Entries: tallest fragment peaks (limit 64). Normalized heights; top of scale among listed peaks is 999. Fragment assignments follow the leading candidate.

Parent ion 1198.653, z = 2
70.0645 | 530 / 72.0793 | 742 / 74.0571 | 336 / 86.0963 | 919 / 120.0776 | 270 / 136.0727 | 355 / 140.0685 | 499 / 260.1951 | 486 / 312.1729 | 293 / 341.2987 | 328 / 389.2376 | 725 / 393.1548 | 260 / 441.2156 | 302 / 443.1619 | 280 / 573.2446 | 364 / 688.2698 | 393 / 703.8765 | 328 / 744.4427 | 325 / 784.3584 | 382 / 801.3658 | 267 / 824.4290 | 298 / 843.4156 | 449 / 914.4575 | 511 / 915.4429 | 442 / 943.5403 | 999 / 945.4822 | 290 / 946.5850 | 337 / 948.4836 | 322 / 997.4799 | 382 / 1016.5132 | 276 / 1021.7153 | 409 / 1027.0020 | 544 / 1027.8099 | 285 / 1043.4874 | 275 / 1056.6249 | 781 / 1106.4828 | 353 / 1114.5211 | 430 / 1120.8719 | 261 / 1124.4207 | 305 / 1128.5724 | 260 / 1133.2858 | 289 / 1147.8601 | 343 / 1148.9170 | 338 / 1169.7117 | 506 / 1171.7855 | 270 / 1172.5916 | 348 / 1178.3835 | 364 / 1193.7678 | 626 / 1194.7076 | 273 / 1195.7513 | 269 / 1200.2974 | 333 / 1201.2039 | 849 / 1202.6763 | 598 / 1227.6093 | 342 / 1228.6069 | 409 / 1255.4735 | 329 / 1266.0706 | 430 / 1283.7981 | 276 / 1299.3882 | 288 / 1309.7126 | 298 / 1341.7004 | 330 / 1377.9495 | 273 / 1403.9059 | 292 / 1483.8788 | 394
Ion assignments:
  260.1951 y2
  389.2376 y3
  744.4427 y6
  943.5403 y8
  1056.6249 y9
  1169.7117 y10
  573.2446 b6
  688.2698 b7
  801.3658 b8
  914.4575 b9
  1043.4874 b10
  1114.5211 b11
  1227.6093 b12
  86.0963 L/I immonium
  1228.6069 b12 iso1
Leading candidate: TGEGIDDLIEALILQAEILELK (confident)
Mods: none
Chemical formula: C107H182N24O37
Matched intensity: 30%
Bond coverage: 12 of 21
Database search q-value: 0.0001
Organism: Methylotuvimicrobium alcaliphilum
Residues whose order the peaks leave open: T1-D6, Q15-A16, E17-L19, L21-K22

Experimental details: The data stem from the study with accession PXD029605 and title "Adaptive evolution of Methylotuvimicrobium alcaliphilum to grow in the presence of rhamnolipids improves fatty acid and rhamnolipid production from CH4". The sample analysed here came from Methylotuvimicrobium alcaliphilum 20Z. Sample details: material: cells; medium: Pi medium with methane. The proteins had been digested by trypsin. Mass spectrometer used: 6550 iFunnel Q-TOF LC/MS.